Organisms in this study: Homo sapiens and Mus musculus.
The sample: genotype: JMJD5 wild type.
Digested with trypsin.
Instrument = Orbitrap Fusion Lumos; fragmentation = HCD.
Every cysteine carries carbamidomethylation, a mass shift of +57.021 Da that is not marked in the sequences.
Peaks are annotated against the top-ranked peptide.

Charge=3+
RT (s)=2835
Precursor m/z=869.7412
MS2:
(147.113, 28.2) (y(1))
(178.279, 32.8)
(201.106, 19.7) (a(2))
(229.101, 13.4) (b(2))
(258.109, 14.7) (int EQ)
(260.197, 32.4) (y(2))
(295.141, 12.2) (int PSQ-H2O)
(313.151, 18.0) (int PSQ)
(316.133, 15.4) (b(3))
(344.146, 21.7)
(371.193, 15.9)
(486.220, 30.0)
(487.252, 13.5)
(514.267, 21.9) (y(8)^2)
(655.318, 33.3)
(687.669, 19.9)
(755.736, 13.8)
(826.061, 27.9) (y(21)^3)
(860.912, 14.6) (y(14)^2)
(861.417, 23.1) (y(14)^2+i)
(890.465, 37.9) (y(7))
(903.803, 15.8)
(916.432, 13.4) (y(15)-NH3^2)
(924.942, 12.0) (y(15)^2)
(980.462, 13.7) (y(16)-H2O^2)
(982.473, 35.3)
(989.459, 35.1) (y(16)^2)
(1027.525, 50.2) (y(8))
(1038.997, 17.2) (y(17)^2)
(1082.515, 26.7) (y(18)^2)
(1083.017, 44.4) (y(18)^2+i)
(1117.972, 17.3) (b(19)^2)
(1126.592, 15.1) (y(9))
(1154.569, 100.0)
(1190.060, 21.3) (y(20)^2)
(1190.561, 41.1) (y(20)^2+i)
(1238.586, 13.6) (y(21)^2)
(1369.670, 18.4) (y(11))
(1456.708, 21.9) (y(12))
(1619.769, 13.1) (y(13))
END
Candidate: MPSQSVEQTYSNEVHCVEEILK, probability 99%
Error: +1.0 ppm
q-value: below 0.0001
From protein: AF4/FMR2 family member 1 (AFF1, P51825)
Protein positions: 340-361
Measured neutral mass: 2606.202 Da
Stretches of unproven order: N12-E13, C16-E19